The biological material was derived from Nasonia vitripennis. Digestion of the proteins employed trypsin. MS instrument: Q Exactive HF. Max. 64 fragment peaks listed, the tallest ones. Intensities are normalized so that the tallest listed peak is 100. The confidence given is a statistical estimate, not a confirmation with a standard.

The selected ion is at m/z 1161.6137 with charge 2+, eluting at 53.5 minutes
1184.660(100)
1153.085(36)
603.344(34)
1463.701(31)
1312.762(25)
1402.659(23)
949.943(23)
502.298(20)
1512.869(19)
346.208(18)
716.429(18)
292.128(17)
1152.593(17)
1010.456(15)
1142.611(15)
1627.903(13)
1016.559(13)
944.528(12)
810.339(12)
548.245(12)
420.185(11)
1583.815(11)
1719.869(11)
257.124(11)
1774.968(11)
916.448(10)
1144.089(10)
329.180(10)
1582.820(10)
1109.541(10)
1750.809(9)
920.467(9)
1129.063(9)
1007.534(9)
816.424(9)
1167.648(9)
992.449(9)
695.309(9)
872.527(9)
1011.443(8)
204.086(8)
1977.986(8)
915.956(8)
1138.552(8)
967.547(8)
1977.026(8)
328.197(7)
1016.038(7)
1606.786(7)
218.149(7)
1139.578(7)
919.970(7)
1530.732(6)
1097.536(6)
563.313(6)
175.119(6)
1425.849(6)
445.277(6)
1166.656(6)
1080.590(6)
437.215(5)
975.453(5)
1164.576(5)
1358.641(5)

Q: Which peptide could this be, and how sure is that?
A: YQQQFDSLKPTNGVITGVQAK
Est. probability: 99%
Not ruled out: none in contention

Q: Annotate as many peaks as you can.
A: 218.149 (y2 +AK), 346.208 (y3 +Q), 445.277 (y4 +V), 502.298 (y5 +G), 603.344 (y6 +T), 716.429 (y7 +I), 872.527 (y9 +GV), 1184.660 (y12 +PTN), 1312.762 (y13 +K), 1425.849 (y14 +L), 1512.869 (y15 +S), 1627.903 (y16 +D), 1774.968 (y17 +F), 1016.038 (y19²⁺ +QQ), 292.128 (b2 +YQ), 420.185 (b3 +Q), 548.245 (b4 +Q), 695.309 (b5 +F), 810.339 (b6 +D), 1010.456 (b8 +SL), 1138.552 (b9 +K), 1606.786 (b14), 1719.869 (b15 +I), 1977.026 (b18 +TGV), 328.197 (y3-H2O), 329.180 (y3-NH3), 1166.656 (y12-H2O), 1167.648 (y12-NH3), 1007.534 (y19-NH3²⁺), 992.449 (b8-H2O), 1152.593 (parent-H2O²⁺), 1153.085 (parent-NH3²⁺), 257.124 (int. QQ)

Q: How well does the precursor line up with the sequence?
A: By calculation the m/z is 1161.6081, which means an error of +4.9 ppm.